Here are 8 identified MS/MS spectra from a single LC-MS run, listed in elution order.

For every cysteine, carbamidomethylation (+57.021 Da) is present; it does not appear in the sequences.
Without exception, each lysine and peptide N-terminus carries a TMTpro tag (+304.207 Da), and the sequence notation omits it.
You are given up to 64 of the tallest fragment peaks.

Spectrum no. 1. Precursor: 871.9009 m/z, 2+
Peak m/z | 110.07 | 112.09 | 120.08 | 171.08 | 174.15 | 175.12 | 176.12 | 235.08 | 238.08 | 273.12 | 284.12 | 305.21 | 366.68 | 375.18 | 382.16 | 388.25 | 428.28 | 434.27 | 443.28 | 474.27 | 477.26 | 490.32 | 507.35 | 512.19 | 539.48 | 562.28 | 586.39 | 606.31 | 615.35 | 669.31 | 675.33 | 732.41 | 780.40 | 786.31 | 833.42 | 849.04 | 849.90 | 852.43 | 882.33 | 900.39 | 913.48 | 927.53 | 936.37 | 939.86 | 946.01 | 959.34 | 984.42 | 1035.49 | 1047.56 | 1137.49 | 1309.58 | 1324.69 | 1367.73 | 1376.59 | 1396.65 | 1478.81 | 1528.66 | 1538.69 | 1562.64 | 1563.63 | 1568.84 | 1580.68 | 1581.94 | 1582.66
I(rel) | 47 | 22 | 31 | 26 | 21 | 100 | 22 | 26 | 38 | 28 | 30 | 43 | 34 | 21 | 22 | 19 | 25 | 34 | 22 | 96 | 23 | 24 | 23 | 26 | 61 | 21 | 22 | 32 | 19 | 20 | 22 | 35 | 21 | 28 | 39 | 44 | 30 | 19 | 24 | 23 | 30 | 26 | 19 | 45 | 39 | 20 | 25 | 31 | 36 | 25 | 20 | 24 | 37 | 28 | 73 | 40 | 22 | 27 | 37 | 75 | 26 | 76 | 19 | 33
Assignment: EGDGSCFPDALDR
Confidence: 90%
Not ruled out: n/a
Theoretical neutral mass: 1741.7902 Da
Bonds covered: 4 of 12
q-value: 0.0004
Protein: Chitinase-3-like protein 1 (CHI3L1, P36222)
Peak assignments:
immonium R-NH3 112.09
immonium F 120.08
y_1 175.12
y_2-NH3 273.12
intact tag 305.21
y_4 474.27
b_3 606.31
y_6-NH3 669.31
y_7 833.42
y_10 1137.49

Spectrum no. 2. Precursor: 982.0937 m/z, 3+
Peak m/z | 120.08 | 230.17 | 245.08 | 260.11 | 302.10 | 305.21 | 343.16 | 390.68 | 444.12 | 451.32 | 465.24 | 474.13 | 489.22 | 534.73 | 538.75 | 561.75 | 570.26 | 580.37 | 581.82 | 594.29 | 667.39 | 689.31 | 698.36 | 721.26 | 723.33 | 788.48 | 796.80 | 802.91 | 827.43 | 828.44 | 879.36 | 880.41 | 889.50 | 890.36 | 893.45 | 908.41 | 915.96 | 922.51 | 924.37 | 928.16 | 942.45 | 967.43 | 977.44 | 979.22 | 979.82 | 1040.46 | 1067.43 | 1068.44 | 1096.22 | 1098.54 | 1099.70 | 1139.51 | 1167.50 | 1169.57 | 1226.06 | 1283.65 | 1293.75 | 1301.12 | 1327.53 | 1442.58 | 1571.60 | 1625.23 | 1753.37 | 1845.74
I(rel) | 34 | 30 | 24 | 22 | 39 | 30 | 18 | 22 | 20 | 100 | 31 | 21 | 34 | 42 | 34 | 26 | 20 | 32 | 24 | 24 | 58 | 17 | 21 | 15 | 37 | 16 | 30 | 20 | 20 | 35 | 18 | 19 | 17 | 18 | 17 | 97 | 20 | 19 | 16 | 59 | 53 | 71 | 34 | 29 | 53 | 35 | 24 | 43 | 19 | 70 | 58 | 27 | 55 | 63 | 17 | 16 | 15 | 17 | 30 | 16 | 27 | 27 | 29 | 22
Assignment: CEEGQCVCDEGFAGVDCSEK
Confidence: 99%
Not ruled out: n/a
Theoretical neutral mass: 2943.2640 Da
Bonds covered: 16 of 19
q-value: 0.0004
Protein: Tenascin (TNC, P24821)
Peak assignments:
immonium F 120.08
internal DEG 302.10
intact tag 305.21
internal AGVD 343.16
y_1 451.32
b_1 465.24
y_2 580.37
b_2 594.29
y_3 667.39
b_3 723.33
y_4 827.43
a_5 880.41
b_5 908.41
y_5 942.45
b_6 1068.44
y_7 1098.54
a_7 1139.51
b_7 1167.50
y_8 1169.57
b_8 1327.53
b_9 1442.58
b_10 1571.60

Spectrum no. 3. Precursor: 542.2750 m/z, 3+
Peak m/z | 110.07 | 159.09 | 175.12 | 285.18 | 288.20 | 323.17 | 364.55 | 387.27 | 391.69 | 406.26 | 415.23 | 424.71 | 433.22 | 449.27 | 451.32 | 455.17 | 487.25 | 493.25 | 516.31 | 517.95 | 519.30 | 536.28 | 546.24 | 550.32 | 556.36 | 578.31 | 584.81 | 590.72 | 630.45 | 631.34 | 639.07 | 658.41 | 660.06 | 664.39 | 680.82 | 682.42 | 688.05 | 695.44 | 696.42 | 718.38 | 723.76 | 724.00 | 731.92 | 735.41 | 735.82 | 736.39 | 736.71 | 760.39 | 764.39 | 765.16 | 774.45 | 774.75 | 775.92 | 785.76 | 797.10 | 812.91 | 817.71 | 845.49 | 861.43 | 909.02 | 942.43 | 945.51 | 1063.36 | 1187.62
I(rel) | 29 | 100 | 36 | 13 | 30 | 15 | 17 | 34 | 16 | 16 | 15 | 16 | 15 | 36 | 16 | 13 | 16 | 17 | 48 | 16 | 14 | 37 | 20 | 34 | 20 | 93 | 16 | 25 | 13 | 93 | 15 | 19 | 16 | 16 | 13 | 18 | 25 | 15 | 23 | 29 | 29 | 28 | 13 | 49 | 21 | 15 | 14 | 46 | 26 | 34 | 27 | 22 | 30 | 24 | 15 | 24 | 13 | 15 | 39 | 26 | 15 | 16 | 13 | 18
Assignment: SGEWTEDEVLR
Confidence: 99%
Not ruled out: n/a
Theoretical neutral mass: 1623.8065 Da
Bonds covered: 9 of 10
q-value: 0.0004
Protein: Calcyphosin (CAPS, Q13938)
Peak assignments:
immonium W 159.09
y_1 175.12
y_2 288.20
y_3 387.27
b_2 449.27
y_4 516.31
precursor-H2O+++ 536.28
a_3 550.32
b_3 578.31
y_5 631.34
a_4 736.39
y_6 760.39
b_4 764.39
precursor++ 812.91
y_7 861.43

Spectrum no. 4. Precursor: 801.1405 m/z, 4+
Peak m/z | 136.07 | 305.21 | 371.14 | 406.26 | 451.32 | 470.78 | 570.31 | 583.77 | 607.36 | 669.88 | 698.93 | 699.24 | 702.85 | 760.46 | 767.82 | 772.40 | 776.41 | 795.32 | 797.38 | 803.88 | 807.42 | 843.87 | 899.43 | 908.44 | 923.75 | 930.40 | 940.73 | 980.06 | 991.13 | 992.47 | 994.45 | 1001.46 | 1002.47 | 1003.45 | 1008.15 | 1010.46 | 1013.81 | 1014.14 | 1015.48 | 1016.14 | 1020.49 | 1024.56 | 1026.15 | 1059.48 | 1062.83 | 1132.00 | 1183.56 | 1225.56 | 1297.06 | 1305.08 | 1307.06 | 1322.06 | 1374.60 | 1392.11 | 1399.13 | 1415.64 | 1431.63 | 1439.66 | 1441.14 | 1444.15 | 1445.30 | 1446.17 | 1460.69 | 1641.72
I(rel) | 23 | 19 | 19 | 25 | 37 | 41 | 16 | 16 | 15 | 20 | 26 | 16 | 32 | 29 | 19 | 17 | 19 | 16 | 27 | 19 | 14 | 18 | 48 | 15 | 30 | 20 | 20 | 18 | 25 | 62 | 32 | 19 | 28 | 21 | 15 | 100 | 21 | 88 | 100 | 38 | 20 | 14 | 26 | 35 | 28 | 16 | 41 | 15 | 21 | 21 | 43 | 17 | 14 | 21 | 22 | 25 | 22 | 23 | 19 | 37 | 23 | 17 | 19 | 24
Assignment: ENVEYIEREESDGEYDEFGRK
Confidence: 90%
Not ruled out: n/a
Theoretical neutral mass: 3200.5395 Da
Bonds covered: 7 of 20
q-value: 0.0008
Protein: Zinc finger Ran-binding domain-containing protein 2 (ZRANB2, O95218)
Peak assignments:
immonium Y 136.07
intact tag 305.21
y_4++ 406.26
y_1 451.32
y_5++ 470.78
y_9++ 702.85
b_4 776.41
y_11++ 803.88
b_12++ 899.43
b_14++ 992.47
y_14-NH3++ 1002.47

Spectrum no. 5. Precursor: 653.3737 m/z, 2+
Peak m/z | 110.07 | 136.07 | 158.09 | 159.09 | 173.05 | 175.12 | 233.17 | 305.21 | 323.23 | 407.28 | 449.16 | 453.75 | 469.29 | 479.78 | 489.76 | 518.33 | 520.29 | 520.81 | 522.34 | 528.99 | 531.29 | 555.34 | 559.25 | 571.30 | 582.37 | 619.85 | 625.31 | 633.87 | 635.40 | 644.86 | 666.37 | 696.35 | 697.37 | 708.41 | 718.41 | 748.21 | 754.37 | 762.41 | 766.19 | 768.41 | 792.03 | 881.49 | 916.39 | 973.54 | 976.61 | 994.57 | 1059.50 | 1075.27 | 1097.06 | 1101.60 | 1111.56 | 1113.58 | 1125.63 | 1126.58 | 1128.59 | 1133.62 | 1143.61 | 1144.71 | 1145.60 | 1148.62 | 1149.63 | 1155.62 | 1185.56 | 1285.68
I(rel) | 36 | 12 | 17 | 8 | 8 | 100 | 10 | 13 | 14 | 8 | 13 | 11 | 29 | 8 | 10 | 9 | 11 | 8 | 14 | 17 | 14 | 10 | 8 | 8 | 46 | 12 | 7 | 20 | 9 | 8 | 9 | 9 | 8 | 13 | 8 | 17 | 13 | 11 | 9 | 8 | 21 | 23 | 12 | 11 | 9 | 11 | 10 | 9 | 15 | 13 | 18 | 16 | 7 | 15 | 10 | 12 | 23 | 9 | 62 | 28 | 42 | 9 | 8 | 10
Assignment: MFNALIHR
Confidence: 98%
Not ruled out: n/a
Theoretical neutral mass: 1304.7348 Da
Bonds covered: 5 of 7
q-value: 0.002
Protein: Microtubule-actin cross-linking factor 1, isoforms 1/2/3/4/5 (MACF1, Q9UPN3)
Peak assignments:
immonium H 110.07
y_1-NH3 158.09
y_1 175.12
intact tag 305.21
a_2 555.34
precursor-NH3++ 644.86
b_3 697.37
b_4 768.41
b_5 881.49
b_6 994.57

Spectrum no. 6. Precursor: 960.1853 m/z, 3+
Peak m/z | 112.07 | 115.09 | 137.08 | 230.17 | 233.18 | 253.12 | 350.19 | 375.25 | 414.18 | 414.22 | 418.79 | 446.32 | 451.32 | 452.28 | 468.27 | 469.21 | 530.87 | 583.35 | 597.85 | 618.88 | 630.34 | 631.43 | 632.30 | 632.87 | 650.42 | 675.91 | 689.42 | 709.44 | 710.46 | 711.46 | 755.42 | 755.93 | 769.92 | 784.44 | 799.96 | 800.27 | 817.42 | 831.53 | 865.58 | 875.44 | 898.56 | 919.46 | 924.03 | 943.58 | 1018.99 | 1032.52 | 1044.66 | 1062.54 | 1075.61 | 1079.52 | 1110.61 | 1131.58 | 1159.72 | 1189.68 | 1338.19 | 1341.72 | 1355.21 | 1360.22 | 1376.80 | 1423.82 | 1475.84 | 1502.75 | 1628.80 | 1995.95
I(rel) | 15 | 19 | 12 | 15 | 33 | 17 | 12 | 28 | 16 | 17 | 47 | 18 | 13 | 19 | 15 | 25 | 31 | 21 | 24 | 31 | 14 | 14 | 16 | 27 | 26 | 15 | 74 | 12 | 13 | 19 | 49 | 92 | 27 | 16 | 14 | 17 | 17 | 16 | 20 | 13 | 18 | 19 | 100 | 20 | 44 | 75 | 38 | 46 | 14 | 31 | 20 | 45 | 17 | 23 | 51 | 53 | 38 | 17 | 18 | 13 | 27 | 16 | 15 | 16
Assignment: AGKPACALCPLVGGTSTGGPATAR
Confidence: 90%
Not ruled out: n/a
Theoretical neutral mass: 2877.5450 Da
Bonds covered: 7 of 23
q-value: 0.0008
Protein: E3 ubiquitin-protein ligase TRIM56 (TRIM56, Q9BRZ2)
Peak assignments:
b_7++ 632.87
b_8++ 689.42
y_9 817.42
b_3 865.58
b_12++ 924.03
y_13 1131.58
y_15 1341.72

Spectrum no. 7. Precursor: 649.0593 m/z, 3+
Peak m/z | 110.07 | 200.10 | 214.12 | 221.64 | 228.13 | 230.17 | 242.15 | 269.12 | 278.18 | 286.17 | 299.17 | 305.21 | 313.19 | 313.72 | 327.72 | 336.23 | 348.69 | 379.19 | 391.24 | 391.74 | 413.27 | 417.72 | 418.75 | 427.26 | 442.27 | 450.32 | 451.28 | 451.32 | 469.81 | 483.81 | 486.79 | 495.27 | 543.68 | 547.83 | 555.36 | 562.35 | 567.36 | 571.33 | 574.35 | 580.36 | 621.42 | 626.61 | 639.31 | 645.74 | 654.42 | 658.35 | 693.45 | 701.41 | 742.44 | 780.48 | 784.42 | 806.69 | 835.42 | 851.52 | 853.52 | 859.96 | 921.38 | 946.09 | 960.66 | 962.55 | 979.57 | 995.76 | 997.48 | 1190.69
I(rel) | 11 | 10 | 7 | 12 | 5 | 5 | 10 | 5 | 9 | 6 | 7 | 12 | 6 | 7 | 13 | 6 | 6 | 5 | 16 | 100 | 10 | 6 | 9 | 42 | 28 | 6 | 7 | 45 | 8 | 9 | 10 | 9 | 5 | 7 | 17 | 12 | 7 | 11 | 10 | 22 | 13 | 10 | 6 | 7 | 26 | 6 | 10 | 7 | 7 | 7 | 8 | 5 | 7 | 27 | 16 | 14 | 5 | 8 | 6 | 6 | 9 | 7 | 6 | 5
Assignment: HLVQALQASLEK
Confidence: 99%
Not ruled out: n/a
Theoretical neutral mass: 1944.1653 Da
Bonds covered: 11 of 11
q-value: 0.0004
Protein: Golgin subfamily A member 3 (GOLGA3, Q08378)
Peak assignments:
immonium H 110.07
internal QA 200.10
b_1++ 221.64
internal VQ 228.13
internal LQ 242.15
b_2++ 278.18
internal VQA 299.17
intact tag 305.21
internal QAL 313.19
b_3++ 327.72
b_4++ 391.74
b_5-NH3++ 418.75
b_5++ 427.26
b_1 442.27
y_1 451.32
b_6++ 483.81
b_7++ 547.83
b_2 555.36
y_2-H2O 562.35
b_8-H2O++ 574.35
y_2 580.36
b_3 654.42
y_3 693.45
y_4 780.48
y_5 851.52
b_5 853.52
y_6-NH3 962.55
y_6 979.57

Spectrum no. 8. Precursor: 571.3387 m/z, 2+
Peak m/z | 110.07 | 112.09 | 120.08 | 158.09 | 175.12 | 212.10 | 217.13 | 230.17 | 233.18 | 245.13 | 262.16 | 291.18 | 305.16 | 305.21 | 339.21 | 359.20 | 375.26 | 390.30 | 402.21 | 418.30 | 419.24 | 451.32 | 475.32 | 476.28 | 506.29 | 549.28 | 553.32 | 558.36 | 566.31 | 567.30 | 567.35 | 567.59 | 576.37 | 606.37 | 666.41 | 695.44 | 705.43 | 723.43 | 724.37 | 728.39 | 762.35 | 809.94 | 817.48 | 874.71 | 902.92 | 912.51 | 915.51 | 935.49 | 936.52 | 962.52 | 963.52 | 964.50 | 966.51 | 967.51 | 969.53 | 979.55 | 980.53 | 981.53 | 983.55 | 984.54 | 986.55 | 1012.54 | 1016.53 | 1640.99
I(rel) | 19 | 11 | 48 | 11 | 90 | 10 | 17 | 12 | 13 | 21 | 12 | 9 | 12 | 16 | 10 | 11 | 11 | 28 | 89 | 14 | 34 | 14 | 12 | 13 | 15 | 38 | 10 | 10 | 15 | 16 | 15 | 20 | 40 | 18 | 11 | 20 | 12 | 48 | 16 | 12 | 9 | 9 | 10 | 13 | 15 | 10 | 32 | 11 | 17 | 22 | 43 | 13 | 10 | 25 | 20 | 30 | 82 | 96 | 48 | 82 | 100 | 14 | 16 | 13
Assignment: LGTFPFR
Confidence: 95%
Not ruled out: n/a
Theoretical neutral mass: 1140.6616 Da
Bonds covered: 5 of 6
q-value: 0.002
Protein: 4-hydroxy-2-oxoglutarate aldolase, mitochondrial (HOGA1, Q86XE5)
Peak assignments:
immonium R-NH3 112.09
immonium F 120.08
y_1-NH3 158.09
y_1 175.12
y_2-NH3 305.16
intact tag 305.21
a_1 390.30
y_3-NH3 402.21
b_1 418.30
y_3 419.24
b_2 475.32
y_4-NH3 549.28
b_3-H2O 558.36
y_4 566.31
b_3 576.37
a_4 695.44
b_4-H2O 705.43
b_4 723.43
y_6 724.37

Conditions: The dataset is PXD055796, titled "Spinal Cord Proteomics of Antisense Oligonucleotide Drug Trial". Sample species: Homo sapiens. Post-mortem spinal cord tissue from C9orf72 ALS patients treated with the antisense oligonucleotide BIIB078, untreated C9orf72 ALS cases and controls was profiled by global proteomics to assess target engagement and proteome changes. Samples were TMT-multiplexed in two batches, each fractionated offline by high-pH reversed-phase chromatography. The sample: run type: fraction series; material: spinal cord tissue; extract: high-pH reversed-phase peptide fraction; fraction: 28. Digestion of the proteins employed trypsin. The peptide ions were fragmented by HCD; the mass spectrometer was Orbitrap Astral.